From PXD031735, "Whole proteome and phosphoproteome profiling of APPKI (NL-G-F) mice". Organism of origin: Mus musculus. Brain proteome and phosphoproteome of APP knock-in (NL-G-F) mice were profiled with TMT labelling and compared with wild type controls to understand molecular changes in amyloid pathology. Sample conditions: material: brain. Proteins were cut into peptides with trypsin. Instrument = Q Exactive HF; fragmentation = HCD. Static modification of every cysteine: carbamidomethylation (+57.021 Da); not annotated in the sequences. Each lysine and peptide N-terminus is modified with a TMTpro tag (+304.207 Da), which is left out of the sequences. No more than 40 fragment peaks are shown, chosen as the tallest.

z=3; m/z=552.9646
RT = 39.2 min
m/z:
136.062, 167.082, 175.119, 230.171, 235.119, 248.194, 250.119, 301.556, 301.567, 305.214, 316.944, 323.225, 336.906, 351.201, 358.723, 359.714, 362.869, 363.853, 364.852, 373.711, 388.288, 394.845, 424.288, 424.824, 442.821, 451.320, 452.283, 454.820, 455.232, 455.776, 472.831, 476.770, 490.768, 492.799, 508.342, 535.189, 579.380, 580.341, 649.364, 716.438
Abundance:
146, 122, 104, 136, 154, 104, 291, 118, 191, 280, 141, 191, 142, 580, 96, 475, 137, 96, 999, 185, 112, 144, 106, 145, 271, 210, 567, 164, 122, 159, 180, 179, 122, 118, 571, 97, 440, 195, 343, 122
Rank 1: FQS[Phospho]PPHAGK
ID confidence: 0.99
Not ruled out: none
Mods: phosphorylation on S3
Chemical formula: C60[13C]14H116N15[15N]4O21P
Precursor mass error: +2.3 ppm
Matched intensity: 35%
Cleavages seen: 7 of 8
Observed mass: 1655.872 Da
Marked peaks: cleaved tag 305.214, y4^2 358.723, a1 424.288, y1 451.320, b1 452.283, y6^2 455.776, b6-H3PO4^2 490.768, y2 508.342, y3 579.380, b2 580.341, b3-H3PO4 649.364, y4 716.438